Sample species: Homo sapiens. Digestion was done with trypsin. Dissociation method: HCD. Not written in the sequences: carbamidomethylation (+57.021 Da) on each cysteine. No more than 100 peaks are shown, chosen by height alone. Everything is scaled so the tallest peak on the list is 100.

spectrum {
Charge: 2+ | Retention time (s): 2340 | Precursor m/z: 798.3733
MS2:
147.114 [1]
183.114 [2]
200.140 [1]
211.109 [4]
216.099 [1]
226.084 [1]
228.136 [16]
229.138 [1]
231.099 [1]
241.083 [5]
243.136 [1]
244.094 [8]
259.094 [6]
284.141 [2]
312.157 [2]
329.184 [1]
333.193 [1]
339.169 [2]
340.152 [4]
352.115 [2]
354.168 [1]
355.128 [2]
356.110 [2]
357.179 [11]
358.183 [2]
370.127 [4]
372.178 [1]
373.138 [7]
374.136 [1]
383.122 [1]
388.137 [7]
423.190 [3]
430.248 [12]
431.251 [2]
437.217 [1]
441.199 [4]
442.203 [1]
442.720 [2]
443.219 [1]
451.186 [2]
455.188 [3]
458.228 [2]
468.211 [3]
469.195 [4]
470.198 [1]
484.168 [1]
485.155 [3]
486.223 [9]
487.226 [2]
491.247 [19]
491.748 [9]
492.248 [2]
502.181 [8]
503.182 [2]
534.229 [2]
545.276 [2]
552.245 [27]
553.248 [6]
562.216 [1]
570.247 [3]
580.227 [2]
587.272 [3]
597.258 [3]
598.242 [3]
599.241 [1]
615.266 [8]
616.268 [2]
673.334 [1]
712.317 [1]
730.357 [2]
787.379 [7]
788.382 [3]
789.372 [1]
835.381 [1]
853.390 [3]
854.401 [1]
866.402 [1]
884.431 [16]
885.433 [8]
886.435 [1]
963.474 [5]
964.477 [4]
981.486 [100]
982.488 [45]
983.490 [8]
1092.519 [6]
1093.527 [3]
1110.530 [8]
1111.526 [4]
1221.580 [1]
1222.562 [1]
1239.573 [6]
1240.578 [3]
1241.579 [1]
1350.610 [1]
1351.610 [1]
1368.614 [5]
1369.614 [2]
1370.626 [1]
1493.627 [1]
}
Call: LNEEEPPGGQDPWK
Probability correct: 0.99
Modifications: none
Molecular formula: C70H102N18O25
Calculated monoisotopic mass: 1594.7264 Da
Precursor mass error: +3.6 ppm
Share of listed intensity explained: 91%
Protein: E3 ubiquitin-protein ligase RNF26 (RNF26, Q9BY78)
Species: Homo sapiens
Residues whose order the peaks leave open: L1-N2
Fragment annotation: 981.49 -> y9 | 982.49 -> y9 iso1 | 552.25 -> int PPGGQD | 491.25 -> y9++ | 884.43 -> y8 | 228.14 -> b2 | 430.25 -> y3 | 357.18 -> b3 | 491.75 -> y9++ iso1 | 486.22 -> b4 | 615.27 -> b5 | 502.18 -> int NEEE | 983.49 -> y9 iso2 | 244.09 -> int NE | 1110.53 -> y10 | 885.43 -> y8 iso1 | 787.38 -> y7 | 388.14 -> int EEE | 373.14 -> int NEE | 553.25 -> int PPGGQD iso1 | 1092.52 -> y10-H2O | 1239.57 -> y11 | 259.09 -> int EE | 963.47 -> y9-H2O | 241.08 -> int EE-H2O | 1368.61 -> y12 | 340.15 -> b3-NH3 | 211.11 -> b2-NH3 | 370.13 -> int EEE-H2O | 469.20 -> b4-NH3 | 1111.53 -> y10 iso1 | 964.48 -> y9-H2O iso1 | 598.24 -> b5-NH3 | 1240.58 -> y11 iso1 | 1093.53 -> y10-H2O iso1 | 468.21 -> b4-H2O | 455.19 -> int PGGQD | 597.26 -> b5-H2O | 587.27 -> a5 | 788.38 -> y7 iso1 | 616.27 -> b5 iso1 | 545.28 -> y4 | 431.25 -> y3 iso1 | 442.72 -> y8++ | 1369.61 -> y12 iso1 | 730.36 -> y6 | 487.23 -> b4 iso1 | 284.14 -> int PW | 458.23 -> a4 | 339.17 -> b3-H2O | 492.25 -> y9++ iso2 | 355.13 -> int NEE-H2O | 503.18 -> int NEEE iso1 | 358.18 -> b3 iso1 | 437.22 -> int PPGGQ | 226.08 -> int NE-H2O | 147.11 -> y1 | 1350.61 -> y12-H2O | 333.19 -> y2 | 200.14 -> a2 | 789.37 -> p-H2O++ | 216.10 -> int NE-CO | 1241.58 -> y11 iso2 | 231.10 -> int EE-CO | 443.22 -> y8++ iso1 | 673.33 -> y5 | 866.40 -> b8 | 599.24 -> b5-NH3 iso1 | 329.18 -> a3 | 229.14 -> b2 iso1 | 1351.61 -> y12-H2O iso1 | 470.20 -> b4-NH3 iso1 | 886.44 -> y8 iso2 | 1370.63 -> y12 iso2 | 712.32 -> b6